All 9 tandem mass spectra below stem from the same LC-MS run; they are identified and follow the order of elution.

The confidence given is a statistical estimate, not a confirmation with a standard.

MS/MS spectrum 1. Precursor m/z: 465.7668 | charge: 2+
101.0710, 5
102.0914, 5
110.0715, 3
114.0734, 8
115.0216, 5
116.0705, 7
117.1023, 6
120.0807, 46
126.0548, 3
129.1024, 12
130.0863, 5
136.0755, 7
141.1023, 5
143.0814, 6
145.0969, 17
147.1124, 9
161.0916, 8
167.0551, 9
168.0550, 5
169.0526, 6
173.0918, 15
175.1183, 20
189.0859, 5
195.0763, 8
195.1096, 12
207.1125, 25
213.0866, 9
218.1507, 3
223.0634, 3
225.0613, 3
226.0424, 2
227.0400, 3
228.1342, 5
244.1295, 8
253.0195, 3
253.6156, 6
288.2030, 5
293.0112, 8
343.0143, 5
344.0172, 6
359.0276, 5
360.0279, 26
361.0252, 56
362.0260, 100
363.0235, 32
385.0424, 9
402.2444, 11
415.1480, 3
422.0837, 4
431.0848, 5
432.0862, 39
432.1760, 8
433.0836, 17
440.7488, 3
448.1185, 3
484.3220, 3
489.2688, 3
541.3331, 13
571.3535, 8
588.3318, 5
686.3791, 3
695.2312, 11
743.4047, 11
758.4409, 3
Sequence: TAAVVAAEAK
Match probability: 0.90
Competing matches: none
PTMs: none; Elemental formula: C40H71N11O14; Precursor error: +0.9 ppm
Peaks accounted for:
129.1024: y1-H2O
130.0863: y1-NH3
145.0969: a2
147.1124: y1
173.0918: b2
218.1507: y2
244.1295: b3
489.2688: y5
588.3318: y6
758.4409: y8

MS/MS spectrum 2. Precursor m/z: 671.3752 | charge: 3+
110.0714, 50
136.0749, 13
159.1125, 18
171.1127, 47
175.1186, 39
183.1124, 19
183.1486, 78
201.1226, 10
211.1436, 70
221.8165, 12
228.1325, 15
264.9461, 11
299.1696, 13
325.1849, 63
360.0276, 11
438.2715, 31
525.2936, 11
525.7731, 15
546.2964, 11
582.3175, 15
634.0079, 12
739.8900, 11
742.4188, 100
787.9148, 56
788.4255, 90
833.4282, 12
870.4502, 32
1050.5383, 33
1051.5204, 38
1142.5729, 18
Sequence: LPINPSGGLIGGGHPVGASGVR
Match probability: 0.90
Competing matches: none
PTMs: none; Elemental formula: C88H146N28O26; Precursor error: +3.7 ppm
Peaks accounted for:
110.0714: immonium H
171.1127: int(GL)
175.1186: y1
183.1486: a2
211.1436: b2
228.1325: int(IN)
325.1849: int(PIN)
438.2715: b4
525.7731: y12++
546.2964: y6
582.3175: y13++
742.4188: y8
787.9148: y18++
1050.5383: y12

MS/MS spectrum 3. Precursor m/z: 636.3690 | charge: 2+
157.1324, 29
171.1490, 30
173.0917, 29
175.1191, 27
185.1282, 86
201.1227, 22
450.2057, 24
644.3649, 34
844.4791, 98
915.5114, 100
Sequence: LATAASIDLAVAR
Match probability: 0.90
Competing matches: none
PTMs: none; Elemental formula: C55H98N16O18; Precursor error: -0.8 ppm
Peaks accounted for:
157.1324: a2
173.0917: int(AT)
175.1191: y1
185.1282: b2
201.1227: int(SI)
644.3649: y6
844.4791: y8
915.5114: y9

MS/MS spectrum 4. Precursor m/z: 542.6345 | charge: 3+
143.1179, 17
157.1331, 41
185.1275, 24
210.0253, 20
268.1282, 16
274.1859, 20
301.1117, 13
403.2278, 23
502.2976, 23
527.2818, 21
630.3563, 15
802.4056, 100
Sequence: LAPSTVAALGDQVEVR
Match probability: 0.90
Competing matches: none
PTMs: none; Elemental formula: C70H120N20O24; Precursor error: +2.0 ppm
Peaks accounted for:
157.1331: a2
185.1275: b2
274.1859: y2
301.1117: int(GDQ)
403.2278: y3
502.2976: y4
527.2818: int(PSTVAA)
630.3563: y5
802.4056: y7

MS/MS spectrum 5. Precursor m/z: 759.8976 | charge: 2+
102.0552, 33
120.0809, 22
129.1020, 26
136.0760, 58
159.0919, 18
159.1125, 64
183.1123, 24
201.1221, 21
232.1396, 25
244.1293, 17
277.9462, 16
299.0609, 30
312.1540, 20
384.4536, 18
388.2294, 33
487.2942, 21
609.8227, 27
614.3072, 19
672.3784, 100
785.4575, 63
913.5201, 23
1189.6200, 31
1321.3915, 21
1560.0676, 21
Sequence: LSEFEQLGQVGVGR
Match probability: 0.99
Competing matches: none
PTMs: none; Elemental formula: C66H107N19O22; Precursor error: -2.1 ppm
Peaks accounted for:
102.0552: immonium E
120.0809: immonium F
183.1123: b2-H2O
201.1221: b2
232.1396: y2
312.1540: b3-H2O
388.2294: y4
487.2942: y5
672.3784: y7
785.4575: y8
913.5201: y9
1189.6200: y11

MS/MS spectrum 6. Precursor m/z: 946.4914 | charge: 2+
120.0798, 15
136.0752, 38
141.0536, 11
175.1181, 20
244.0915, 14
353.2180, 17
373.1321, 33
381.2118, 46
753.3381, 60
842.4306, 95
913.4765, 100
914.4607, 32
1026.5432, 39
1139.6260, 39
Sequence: (-17.03)-QVAVDQELIAPAADLAER
Match probability: 0.90
Competing matches: none
PTMs: cyclisation to pyroglutamate on the N-terminus; Elemental formula: C82H134N22O29; Precursor error: -0.2 ppm
Peaks accounted for:
175.1181: y1
244.0915: int(DQ)
353.2180: a4
373.1321: int(DQE)
381.2118: b4
753.3381: b7
842.4306: y8
913.4765: y9
1026.5432: y10
1139.6260: y11

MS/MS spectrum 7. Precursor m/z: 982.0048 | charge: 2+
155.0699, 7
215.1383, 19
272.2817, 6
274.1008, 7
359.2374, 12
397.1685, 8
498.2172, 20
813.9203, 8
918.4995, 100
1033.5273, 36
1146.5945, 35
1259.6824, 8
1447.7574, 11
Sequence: ELGDTSTLLDPTVFDAIR
Match probability: 0.90
Competing matches: none
PTMs: none; Elemental formula: C86H139N21O31; Precursor error: +0.2 ppm
Peaks accounted for:
215.1383: a2
274.1008: int(GDT)
359.2374: y3
397.1685: b4-H2O
498.2172: b5-H2O
918.4995: y8
1033.5273: y9
1146.5945: y10
1259.6824: y11
1447.7574: y13

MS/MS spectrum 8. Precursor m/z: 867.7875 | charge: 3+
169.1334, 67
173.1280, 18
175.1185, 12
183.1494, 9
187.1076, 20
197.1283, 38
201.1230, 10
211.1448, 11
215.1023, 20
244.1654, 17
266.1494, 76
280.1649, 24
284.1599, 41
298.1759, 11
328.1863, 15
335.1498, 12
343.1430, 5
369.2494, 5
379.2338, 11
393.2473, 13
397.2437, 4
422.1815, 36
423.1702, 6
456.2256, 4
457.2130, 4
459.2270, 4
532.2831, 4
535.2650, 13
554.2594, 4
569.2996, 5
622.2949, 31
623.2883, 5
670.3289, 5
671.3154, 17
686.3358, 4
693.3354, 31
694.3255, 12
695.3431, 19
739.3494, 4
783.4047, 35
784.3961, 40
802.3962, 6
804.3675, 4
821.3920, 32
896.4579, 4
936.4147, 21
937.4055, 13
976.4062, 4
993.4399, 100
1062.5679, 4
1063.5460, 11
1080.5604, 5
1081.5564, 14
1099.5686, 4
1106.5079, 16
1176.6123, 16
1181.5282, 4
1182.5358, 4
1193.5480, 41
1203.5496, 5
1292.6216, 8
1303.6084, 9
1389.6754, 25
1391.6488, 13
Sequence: GVLM(+15.99)TQSPLSLPVRLGDQASISC(+57.02)R
Match probability: 0.90
Competing matches: none
PTMs: oxidation on M4 and carbamidomethylation on C23; Elemental formula: C109H189N33O36S2; Precursor error: -0.3 ppm
Peaks accounted for:
175.1185: y1
280.1649: int(SPL-H2O)
298.1759: int(SPL)
335.1498: y2
397.2437: int(SLPV)
422.1815: y3
535.2650: y4
622.2949: y5
693.3354: y6
804.3675: y7-NH3
821.3920: y7
936.4147: y8
976.4062: y9-NH3
993.4399: y9

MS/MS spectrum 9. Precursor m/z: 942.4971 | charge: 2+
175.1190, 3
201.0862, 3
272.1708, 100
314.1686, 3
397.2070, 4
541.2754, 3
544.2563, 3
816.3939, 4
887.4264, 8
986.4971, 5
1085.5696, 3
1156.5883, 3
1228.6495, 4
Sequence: EALTELAAVVAAGFPGDPR
Match probability: 0.99
Competing matches: none
PTMs: none; Elemental formula: C84H134N22O27; Precursor error: +0.4 ppm
Peaks accounted for:
175.1190: y1
201.0862: b2
272.1708: y2
314.1686: b3
397.2070: b4-H2O
541.2754: y5
544.2563: b5
816.3939: y8
887.4264: y9
986.4971: y10
1085.5696: y11
1156.5883: y12

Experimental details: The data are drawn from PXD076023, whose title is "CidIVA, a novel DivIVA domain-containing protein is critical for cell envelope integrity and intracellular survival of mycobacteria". The study examines the function of DivIVA-domain proteins of Mycobacterium smegmatis, here the interaction partners of Msm5083 in lipid biogenesis. Anti-FLAG immunoprecipitates from a strain expressing 3XFLAG-tagged Msm5083 and from a control strain carrying the empty 3XFLAG vector, both grown 12 h, were compared in four biological replicates each. Experimental condition: organism: Mycobacterium smegmatis; material: cell lysate immunoprecipitate; treatment: anti-FLAG pull-down; time: 12 h growth. Enzymatic digestion was performed using trypsin. Run on orbitrap, fragmented with HCD.